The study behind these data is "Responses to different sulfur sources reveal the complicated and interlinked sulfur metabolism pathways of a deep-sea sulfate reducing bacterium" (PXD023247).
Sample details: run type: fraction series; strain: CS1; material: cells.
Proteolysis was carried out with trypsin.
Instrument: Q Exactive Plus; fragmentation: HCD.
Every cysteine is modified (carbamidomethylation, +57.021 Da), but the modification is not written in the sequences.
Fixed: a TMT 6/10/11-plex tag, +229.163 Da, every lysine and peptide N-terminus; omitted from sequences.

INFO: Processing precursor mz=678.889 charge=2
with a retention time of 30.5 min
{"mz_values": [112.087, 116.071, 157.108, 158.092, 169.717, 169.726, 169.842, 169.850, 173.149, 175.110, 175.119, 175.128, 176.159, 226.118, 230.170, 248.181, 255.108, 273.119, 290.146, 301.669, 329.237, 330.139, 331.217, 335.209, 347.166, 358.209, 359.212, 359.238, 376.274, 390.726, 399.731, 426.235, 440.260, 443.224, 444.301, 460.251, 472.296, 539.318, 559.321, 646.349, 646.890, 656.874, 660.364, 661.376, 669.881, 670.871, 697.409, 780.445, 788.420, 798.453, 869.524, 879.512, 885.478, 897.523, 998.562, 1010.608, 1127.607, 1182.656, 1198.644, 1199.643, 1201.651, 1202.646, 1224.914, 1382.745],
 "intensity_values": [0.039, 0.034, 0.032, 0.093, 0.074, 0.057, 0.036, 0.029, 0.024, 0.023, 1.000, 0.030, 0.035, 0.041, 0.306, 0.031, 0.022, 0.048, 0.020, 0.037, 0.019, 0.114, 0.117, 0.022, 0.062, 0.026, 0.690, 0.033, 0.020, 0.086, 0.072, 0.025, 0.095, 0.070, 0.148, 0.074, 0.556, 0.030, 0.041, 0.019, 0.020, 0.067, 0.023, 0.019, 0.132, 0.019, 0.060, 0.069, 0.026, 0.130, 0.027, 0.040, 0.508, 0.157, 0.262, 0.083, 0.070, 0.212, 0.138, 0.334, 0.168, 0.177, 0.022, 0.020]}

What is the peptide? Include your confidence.
ELPQTVIGDR
Match confidence: confident

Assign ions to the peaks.
112.087 imm(R-NH3), 157.108 y1-H2O, 158.092 y1-NH3, 175.119 y1, 226.118 int PQ, 230.170 tag ion, 273.119 y2-NH3, 290.146 y2, 330.139 y3-NH3, 331.217 a1, 347.166 y3, 359.212 b1, 426.235 int PQTV, 443.224 y4-NH3, 444.301 a2, 460.251 y4, 472.296 b2, 539.318 int PQTVI, 559.321 y5, 660.364 y6, 669.881 prec-H2O++, 697.409 b4, 780.445 b5-H2O, 788.420 y7, 798.453 b5, 869.524 a6, 879.512 b6-H2O, 885.478 y8, 897.523 b6, 998.562 y9, 1010.608 b7, 1182.656 b9

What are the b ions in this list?
b1, b2, b4, b5, b6, b7 and b9.

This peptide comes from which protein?
histidine kinase (DQK91_14385, A0A6P1ZDN6), residues 261 to 270.

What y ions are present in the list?
y1, y2, y3, y4, y5, y6, y7, y8 and y9.

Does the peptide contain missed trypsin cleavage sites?
Zero.